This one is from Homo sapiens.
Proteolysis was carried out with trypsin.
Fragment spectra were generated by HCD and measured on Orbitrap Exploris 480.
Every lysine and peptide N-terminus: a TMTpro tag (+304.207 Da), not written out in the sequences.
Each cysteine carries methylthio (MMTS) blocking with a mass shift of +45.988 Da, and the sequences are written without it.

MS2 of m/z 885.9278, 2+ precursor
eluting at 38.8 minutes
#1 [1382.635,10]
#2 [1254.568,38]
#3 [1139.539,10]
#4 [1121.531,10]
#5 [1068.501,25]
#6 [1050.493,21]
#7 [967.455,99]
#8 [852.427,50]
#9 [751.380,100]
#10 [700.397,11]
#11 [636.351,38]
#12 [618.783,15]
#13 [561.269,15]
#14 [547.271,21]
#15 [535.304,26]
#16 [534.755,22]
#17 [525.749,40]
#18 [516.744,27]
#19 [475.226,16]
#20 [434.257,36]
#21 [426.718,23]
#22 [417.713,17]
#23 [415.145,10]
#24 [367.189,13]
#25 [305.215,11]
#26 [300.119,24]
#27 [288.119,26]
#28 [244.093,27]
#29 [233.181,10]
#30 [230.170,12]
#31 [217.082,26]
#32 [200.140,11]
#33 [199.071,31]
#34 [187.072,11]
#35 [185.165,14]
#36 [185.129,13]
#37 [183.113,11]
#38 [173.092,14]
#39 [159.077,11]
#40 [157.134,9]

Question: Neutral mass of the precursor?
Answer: The expression (m/z − 1.00728) × 2 evaluates to 1769.841 Da.

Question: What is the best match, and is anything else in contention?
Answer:
- ETTDTDTADQVIAS	0.99

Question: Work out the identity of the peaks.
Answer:
| m/z | ion |
|---|---|
| 434.257 | b1 |
| 535.304 | b2 |
| 636.351 | b3 |
| 751.380 | b4 |
| 852.427 | b5 |
| 967.455 | b6 |
| 1068.501 | b7 |
| 1139.539 | b8 |
| 1254.568 | b9 |
| 1382.635 | b10 |
| 159.077 | y2-18 |
| 1050.493 | b7-18 |
| 1121.531 | b8-18 |
| 157.134 | internal IA-28 |
| 173.092 | internal TA |
| 185.129 | internal IA |
| 187.072 | internal AD |
| 199.071 | internal TD-18 |
| 217.082 | internal TD |
| 244.093 | internal DQ |
| 288.119 | internal DTA |
| 305.215 | whole tag |

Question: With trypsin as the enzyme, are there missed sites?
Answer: No missed cleavages.

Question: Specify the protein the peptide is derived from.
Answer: Alpha-actinin-4 (ACTN4, O43707), residues 838 to 851.